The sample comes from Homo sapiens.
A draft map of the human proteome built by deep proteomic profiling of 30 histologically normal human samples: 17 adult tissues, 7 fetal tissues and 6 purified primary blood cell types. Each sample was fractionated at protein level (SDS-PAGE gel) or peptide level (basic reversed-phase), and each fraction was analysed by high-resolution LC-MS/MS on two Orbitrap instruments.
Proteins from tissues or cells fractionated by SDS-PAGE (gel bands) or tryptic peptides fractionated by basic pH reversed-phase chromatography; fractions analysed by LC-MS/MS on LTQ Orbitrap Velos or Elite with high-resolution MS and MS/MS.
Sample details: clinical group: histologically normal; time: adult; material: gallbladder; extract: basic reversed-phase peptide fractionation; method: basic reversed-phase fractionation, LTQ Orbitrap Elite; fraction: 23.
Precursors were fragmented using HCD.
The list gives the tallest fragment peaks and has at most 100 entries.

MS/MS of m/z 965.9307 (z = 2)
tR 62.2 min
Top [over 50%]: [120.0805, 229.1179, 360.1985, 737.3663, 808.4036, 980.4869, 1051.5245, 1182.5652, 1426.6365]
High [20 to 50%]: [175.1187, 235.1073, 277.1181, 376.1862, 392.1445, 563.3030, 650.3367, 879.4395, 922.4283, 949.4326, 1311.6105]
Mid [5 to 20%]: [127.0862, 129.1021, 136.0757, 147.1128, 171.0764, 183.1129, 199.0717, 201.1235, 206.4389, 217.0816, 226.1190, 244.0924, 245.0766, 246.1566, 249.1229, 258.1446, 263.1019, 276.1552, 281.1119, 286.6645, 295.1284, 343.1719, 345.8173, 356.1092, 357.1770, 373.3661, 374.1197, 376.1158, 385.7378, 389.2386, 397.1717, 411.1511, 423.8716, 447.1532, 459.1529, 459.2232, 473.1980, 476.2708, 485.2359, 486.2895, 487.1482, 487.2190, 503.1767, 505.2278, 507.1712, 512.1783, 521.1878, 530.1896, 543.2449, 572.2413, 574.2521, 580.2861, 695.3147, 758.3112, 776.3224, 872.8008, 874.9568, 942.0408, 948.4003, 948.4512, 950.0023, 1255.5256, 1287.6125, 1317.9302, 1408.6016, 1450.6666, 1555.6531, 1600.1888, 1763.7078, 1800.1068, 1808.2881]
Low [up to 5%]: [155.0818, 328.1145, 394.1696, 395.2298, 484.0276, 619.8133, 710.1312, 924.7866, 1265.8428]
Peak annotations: 147.1128 [y(1) +K], 276.1552 [y(2) +E], 389.2386 [y(3) +L], 476.2708 [y(4) +S], 563.3030 [y(5) +S], 650.3367 [y(6) +S], 737.3663 [y(7) +S], 808.4036 [y(8) +A], 879.4395 [y(9) +A], 980.4869 [y(10) +T], 1051.5245 [y(11) +A], 1182.5652 [y(12) +M], 1311.6105 [y(13) +E], 1426.6365 [y(14) +N[Deamidated]], 229.1179 [b(2) +LD], 376.1862 [b(3) +F], 505.2278 [b(4) +E], 129.1021 [y(1)-18], 258.1446 [y(2)-18], 487.2190 [b(4)-18], 201.1235 [a(2)], 217.0816 [int(EN[Deamidated]-28)], 235.1073 [int(DF-28)], 245.0766 [int(EN[Deamidated])], 249.1229 [int(FE-28)], 263.1019 [int(DF)], 277.1181 [int(FE)], 356.1092 [int(EN[Deamidated]E-18)], 374.1197 [int(EN[Deamidated]E)], 376.1158 [int(N[Deamidated]EM)], 392.1445 [int(DFE)], 447.1532 [int(N[Deamidated]EMA)], 507.1712 [int(DFEN[Deamidated])], 521.1878 [int(FEN[Deamidated]E)], 120.0805 [Imm-F]
Possible identities:
- LDFEN[Deamidated]EMATAASSSSLEK, very high
Formula: C80H127N19O34S | Calculated monoisotopic mass: 1929.8514 Da | Precursor error: -2.3 ppm | Explained intensity: 64% | Stretches of unproven order: L1-D2